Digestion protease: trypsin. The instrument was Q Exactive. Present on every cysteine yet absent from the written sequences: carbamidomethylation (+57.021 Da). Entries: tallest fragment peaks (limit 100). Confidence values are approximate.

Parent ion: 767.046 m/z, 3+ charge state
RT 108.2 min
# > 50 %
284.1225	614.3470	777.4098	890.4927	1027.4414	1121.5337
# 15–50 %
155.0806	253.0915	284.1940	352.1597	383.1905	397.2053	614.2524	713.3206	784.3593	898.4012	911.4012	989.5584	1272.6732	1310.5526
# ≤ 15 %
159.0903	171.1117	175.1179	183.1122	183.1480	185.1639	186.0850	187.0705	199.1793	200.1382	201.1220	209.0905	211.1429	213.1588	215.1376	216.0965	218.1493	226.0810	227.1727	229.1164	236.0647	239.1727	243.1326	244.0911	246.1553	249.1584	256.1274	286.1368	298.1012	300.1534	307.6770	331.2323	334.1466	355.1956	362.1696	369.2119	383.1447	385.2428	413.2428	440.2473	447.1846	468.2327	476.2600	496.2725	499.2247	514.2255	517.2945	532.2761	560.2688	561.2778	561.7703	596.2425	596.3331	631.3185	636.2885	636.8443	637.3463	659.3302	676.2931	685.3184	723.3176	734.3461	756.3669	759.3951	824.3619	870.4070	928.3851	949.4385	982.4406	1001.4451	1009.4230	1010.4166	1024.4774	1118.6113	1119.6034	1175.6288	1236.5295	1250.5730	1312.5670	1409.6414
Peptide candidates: {"DHVFDVANEPGEVIYPGELAK": "99%"}
Chemical formula: C104H155N25O34 | Calculated mass: 2298.1168 Da | Share of listed intensity explained: 74% | Cleavages seen: 17 of 20 | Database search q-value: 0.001
Annotated peaks:
218.15,y2
331.23,y3
517.29,y5
614.35,y6
307.68,y6²⁺
777.41,y7
890.49,y8
989.56,y9
1118.61,y10
1175.63,y11
1272.67,y12
636.84,y12²⁺
253.09,b2
352.16,b3
499.22,b4
614.25,b5
713.32,b6
784.36,b7
898.40,b8
1027.44,b9
514.23,b9²⁺
1310.55,b12
200.14,y2-H2O
201.12,y2-NH3
596.33,y6-H2O
759.40,y7-H2O
334.15,b3-H2O
596.24,b5-H2O
1009.42,b9-H2O
1010.42,b9-NH3
756.37,a7
870.41,a8
155.08,int. PG
171.11,int. VA
185.16,int. VI-CO
186.09,int. AN
187.07,int. GE
213.16,int. VI
215.14,int. EL-CO
216.10,int. NE-CO
226.08,int. NE-H2O
229.12,int. EV
243.13,int. EL
244.09,int. NE
284.12,int. EPG
286.14,int. DVA
300.15,int. GEL
362.17,int. VFD
383.19,int. PGEV
397.21,int. PGEL
447.18,int. YPGE
496.27,int. PGEVI